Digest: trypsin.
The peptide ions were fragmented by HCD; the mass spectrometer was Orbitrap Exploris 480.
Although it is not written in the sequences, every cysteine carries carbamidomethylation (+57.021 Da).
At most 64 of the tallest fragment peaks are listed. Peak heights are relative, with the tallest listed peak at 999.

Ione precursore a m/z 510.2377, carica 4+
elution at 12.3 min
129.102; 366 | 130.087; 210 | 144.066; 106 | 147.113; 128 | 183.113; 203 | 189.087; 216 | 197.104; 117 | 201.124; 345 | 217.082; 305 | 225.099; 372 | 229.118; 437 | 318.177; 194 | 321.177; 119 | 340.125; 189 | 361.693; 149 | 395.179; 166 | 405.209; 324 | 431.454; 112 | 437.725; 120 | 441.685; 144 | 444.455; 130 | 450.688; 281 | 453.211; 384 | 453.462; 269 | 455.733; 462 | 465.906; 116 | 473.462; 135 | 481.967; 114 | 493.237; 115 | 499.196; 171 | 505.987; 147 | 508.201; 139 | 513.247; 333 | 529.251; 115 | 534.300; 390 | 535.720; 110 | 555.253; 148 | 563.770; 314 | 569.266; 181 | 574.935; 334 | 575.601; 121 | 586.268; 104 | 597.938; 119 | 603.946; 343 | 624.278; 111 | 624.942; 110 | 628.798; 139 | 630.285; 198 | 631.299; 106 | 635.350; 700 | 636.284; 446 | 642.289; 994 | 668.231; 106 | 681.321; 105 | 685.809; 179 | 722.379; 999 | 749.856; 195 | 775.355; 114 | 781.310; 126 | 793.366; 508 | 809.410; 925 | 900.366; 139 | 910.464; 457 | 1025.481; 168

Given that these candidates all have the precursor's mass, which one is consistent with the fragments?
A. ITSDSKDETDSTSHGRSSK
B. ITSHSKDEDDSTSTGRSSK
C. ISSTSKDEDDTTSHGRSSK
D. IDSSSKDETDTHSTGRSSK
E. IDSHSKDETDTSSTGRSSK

The peptide is IDSHSKDETDTSSTGRSSK (E). Count the b and y ions that match: 4 for A, 12 for B, 5 for C, 11 for D and 23 for E.

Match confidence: confident, 99%
Peak annotations: 147.113 (y1) | 321.177 (y3) | 534.300 (y5) | 635.350 (y6) | 318.177 (y6++) | 722.379 (y7) | 361.693 (y7++) | 809.410 (y8) | 405.209 (y8++) | 910.464 (y9) | 455.733 (y9++) | 1025.481 (y10) | 513.247 (y10++) | 563.770 (y11++) | 685.809 (y13++) | 749.856 (y14++) | 793.366 (y15++) | 529.251 (y15+++) | 574.935 (y16+++) | 431.454 (y16++++) | 603.946 (y17+++) | 642.289 (y18+++) | 481.967 (y18++++) | 229.118 (b2) | 453.211 (b4) | 129.102 (y1-H2O) | 130.087 (y1-NH3) | 555.253 (y11-NH3++) | 201.124 (a2) | 505.987 (precursor-NH3++++) | 189.087 (internal-TS) | 197.104 (internal-SH-CO) | 217.082 (internal-TD) | 225.099 (internal-SH) | 340.125 (internal-DSH)